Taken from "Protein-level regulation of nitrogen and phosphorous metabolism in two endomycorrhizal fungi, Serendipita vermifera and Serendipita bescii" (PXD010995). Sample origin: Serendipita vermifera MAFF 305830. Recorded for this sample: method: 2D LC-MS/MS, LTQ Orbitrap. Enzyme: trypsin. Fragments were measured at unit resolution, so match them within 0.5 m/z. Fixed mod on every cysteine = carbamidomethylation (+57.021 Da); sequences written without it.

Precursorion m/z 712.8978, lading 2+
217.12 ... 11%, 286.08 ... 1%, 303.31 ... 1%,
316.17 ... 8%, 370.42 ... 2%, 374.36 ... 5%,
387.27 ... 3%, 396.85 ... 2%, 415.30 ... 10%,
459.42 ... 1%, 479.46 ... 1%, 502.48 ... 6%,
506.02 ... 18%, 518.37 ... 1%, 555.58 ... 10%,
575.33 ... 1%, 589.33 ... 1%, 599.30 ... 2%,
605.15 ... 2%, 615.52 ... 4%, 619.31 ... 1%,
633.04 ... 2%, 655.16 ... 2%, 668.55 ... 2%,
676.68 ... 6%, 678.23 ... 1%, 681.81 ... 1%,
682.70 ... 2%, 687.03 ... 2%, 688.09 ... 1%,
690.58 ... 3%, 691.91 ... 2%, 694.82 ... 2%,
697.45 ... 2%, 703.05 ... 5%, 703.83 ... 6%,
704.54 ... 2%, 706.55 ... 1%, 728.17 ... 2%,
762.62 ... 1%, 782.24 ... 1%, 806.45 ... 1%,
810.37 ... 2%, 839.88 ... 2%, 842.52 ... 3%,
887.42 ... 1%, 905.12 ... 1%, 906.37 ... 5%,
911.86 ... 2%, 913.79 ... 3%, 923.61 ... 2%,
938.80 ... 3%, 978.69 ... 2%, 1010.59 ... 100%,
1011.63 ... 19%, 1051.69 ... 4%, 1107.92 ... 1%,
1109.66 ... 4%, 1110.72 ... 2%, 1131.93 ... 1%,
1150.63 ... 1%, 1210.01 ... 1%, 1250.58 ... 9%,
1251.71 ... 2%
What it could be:
* SEVVPANLIQAQR	secure, 99%
Calculated mass: 1423.7783 Da | Mass error: +1.9 ppm | Intensity explained: 71% | Backbone bonds with an ion: 10 of 12 | Observed mass: 1423.781 Da
Peak labels: 1010.59 is y9, 1011.63 is y9 isotope, 506.02 is y9++, 217.12 is b2, 415.30 is b4, 555.58 is y10++, 1250.58 is b12, 316.17 is b3, 502.48 is y4, 374.36 is y3, 1051.69 is b10, 615.52 is y5, 1109.66 is y10, 842.52 is y7, 913.79 is y8, 387.27 is a4, 697.45 is b7, 1110.72 is y10 isotope, 1251.71 is b12 isotope